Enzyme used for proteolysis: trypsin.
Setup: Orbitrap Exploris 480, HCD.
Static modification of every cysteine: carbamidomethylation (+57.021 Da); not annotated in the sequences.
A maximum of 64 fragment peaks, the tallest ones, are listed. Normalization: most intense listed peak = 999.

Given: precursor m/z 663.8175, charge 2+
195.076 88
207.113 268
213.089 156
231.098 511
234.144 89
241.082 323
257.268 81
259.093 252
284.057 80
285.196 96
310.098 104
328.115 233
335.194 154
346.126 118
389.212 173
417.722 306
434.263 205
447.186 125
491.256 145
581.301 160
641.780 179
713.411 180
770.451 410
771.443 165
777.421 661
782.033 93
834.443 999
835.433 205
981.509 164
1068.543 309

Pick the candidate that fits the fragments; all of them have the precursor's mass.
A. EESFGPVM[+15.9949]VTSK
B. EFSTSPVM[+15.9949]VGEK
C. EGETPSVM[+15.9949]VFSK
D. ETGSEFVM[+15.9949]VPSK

A fits best.

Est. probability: 0.99
Peaks accounted for:
234.144 y2
335.194 y3
434.263 y4
581.301 y5
777.421 y7
389.212 y7²⁺
834.443 y8
417.722 y8²⁺
981.509 y9
491.256 y9²⁺
1068.543 y10
259.093 b2
346.126 b3
241.082 b2-H2O
328.115 b3-H2O
231.098 a2